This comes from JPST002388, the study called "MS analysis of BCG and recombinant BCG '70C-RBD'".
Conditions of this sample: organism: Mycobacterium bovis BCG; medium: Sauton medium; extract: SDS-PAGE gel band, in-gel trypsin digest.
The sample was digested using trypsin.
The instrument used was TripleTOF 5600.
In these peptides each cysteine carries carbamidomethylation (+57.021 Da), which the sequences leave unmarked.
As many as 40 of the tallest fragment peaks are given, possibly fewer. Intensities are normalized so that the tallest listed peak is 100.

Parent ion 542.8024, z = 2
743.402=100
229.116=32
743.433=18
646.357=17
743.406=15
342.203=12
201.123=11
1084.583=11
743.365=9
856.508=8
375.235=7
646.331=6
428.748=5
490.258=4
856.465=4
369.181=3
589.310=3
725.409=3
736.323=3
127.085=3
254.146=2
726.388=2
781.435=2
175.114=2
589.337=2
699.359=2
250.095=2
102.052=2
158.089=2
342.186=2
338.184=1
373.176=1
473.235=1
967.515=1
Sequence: VEIPGVDTVR - secure, 99%
Modified residues: none; Elemental formula: C47H81N13O16; Precursor mass error: -2.0 ppm; Cleavages seen: 6 of 9; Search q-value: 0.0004; Order not shown by the fragments: V1-E2, T8-R10
Ions assigned: {"a(2)": 201.12, "b(2)": 229.12, "b(3)": 342.20, "y(3)": 375.24, "y(8)++": 428.75, "y(4)-NH3": 473.24, "y(4)": 490.26, "y(5)": 589.34, "y(6)": 646.36, "y(7)-NH3": 726.39, "y(7)": 743.41, "y(9)-H2O": 967.52}